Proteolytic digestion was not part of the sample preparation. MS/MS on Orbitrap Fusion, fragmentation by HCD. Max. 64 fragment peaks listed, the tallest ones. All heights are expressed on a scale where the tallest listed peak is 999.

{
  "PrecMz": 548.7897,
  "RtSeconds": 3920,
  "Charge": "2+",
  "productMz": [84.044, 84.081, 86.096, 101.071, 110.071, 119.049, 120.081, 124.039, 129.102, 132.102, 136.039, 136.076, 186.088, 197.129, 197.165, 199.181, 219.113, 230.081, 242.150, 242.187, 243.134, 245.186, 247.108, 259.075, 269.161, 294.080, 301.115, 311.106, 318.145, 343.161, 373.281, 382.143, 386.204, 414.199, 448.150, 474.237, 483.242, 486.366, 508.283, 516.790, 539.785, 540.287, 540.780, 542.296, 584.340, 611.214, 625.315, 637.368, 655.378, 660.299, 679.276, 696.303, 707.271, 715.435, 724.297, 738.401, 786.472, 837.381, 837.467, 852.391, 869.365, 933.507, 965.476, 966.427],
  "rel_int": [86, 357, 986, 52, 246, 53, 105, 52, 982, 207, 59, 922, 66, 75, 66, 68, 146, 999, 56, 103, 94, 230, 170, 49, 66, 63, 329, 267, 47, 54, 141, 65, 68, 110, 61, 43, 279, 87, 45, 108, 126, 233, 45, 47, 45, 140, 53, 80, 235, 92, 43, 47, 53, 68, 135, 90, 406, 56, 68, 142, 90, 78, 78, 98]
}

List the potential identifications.
YM(ox)ANDLKLL
Reliability: confident, 99%
Could also be: none in contention

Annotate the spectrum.
84.081 imm(K-NH3); 86.096 imm(L/I); 132.102 y1; 136.076 imm(Y); 186.088 int AN; 242.187 int LK; 245.186 y2; 247.108 b2-CH4SO; 301.115 int AND; 311.106 b2; 318.145 b3-CH4SO; 343.161 int NDL; 373.281 y3; 382.143 b3; 414.199 int ANDL; 448.150 int M(ox)AND; 474.237 b8-H2O(2+); 483.242 b8(2+); 486.366 y4; 516.790 precursor-CH4SO(2+); 539.785 precursor-H2O(2+); 611.214 b5; 660.299 b6-CH4SO; 696.303 a6; 707.271 b6-NH3; 715.435 y6; 724.297 b6; 786.472 y7; 852.391 b7; 933.507 y8; 965.476 b8